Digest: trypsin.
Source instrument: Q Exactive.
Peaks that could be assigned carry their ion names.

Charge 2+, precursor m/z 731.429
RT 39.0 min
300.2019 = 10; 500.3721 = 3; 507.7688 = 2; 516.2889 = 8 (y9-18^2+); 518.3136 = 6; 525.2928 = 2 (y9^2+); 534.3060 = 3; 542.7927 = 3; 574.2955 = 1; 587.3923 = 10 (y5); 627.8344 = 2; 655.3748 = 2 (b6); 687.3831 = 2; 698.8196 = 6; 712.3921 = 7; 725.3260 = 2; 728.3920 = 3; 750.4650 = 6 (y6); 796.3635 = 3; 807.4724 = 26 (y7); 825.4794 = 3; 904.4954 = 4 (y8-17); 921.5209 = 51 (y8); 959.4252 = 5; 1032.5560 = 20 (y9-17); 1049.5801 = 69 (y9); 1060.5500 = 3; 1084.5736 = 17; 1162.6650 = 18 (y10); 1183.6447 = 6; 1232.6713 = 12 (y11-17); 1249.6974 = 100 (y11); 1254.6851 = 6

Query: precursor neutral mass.
1460.843 Da, the result of (m/z minus 1.00728) times 2.

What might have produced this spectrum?
  IVSIQNGYSLLVR: near certain, 99%